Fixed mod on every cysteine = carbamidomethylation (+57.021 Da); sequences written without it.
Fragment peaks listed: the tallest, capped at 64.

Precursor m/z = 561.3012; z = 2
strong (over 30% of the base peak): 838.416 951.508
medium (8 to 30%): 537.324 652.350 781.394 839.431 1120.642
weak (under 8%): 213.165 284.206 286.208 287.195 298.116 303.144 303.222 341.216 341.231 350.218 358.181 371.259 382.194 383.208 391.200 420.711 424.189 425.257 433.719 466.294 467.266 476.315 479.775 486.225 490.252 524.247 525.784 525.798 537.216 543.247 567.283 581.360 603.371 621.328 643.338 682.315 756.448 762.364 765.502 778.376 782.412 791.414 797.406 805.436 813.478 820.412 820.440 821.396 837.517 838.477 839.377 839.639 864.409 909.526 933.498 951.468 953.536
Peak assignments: b3 (284.206), y2 (303.222), b4 (341.216), y6-H2O²⁺ (382.194), y6²⁺ (391.200), y9²⁺ (525.784), y4 (537.324), b6-H2O (567.283), y5 (652.350), y6 (781.394), y7-H2O (820.412), y7-NH3 (821.396), y7 (838.416), y8-H2O (933.498), y8 (951.508)
First choice: AVLGEDAYKR (confident, 99%)
Elemental formula: C49H80N14O16 | Calculated mass: 1120.5877 Da | Mass error: +0.2 ppm | Intensity explained: 66% | Bond coverage: 7 of 9 | Measured neutral mass: 1120.588 Da

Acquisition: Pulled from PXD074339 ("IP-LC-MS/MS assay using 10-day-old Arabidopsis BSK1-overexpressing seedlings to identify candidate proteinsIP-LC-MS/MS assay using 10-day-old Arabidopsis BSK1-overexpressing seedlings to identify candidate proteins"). Taxonomy: Arabidopsis thaliana. Experimental condition: material: seedlings; time: 10 days; extract: anti-GFP immunoprecipitation. The digestion used trypsin. Run on timsTOF Pro, fragmented with CID.